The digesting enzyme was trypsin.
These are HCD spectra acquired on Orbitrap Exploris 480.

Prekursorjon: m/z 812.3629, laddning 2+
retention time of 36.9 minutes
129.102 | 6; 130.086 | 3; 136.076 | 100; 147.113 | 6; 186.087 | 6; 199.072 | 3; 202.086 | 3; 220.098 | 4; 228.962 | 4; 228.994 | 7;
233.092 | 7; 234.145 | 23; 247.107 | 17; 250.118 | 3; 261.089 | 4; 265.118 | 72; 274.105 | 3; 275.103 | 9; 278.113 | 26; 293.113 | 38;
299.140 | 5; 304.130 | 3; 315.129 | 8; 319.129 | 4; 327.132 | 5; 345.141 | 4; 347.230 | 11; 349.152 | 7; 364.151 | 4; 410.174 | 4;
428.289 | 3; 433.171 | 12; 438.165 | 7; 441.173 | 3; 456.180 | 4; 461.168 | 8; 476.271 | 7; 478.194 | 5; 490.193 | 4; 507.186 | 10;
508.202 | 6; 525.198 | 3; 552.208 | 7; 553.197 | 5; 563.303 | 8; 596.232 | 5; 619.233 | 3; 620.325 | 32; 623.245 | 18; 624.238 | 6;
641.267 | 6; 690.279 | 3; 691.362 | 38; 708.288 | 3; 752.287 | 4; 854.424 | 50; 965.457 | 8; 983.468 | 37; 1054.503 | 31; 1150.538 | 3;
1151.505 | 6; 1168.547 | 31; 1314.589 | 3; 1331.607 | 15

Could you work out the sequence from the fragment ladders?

Converting the precursor at m/z 812.3629 (2+) to neutral mass gives 1622.711 Da.

y ions, from the C-terminus, starting at water plus a proton (19.018):
y1 147.113: +128.095 = K
y2 234.145: +87.032 = S
y3 347.230: +113.085 = L/I
y4 476.271: +129.041 = E
y5 563.303: +87.032 = S
y6 620.325: +57.022 = G
y7 691.362: +71.037 = A
y8 854.424: +163.062 = Y
y9 983.468: +129.044 = E
y10 1054.503: +71.035 = A
y11 1168.547: +114.044 = N
y12 1331.607: +163.060 = Y
Step from the last y ion to MH+: 292.11 = possibly E + Y

b series, N-terminal end first, starting from the mass of a proton (1.007):
b2 293.113: +292.106 = possibly E + Y
b3 456.180: +163.067 = Y

What the steps support is {292.106}YNAEYAGSELSK; they leave the rest open. L stands for leucine or isoleucine, which have the same mass.

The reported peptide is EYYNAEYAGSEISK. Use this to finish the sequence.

EY weighs 292.106, for the gap of 292.106.
Its calculated mass is 1622.710 Da, and the precursor gives 1622.711.

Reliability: 0.99
Matched peaks:
147.113,y1
234.145,y2
347.230,y3
476.271,y4
563.303,y5
620.325,y6
691.362,y7
854.424,y8
983.468,y9
1054.503,y10
1168.547,y11
1331.607,y12
293.113,b2
456.180,b3
129.102,y1-H2O
130.086,y1-NH3
965.457,y9-H2O
1150.538,y11-H2O
1314.589,y12-NH3
275.103,b2-H2O
438.165,b3-H2O
552.208,b4-H2O
553.197,b4-NH3
623.245,b5-H2O
752.287,b6-H2O
265.118,a2
186.087,int NA
250.118,int YN-CO
274.105,int GSE
278.113,int YN
299.140,int YY-CO
315.129,int NAE
327.132,int YY
345.141,int AGSE
349.152,int YNA
364.151,int AEY
441.173,int YYN
478.194,int YNAE
136.076,imm Y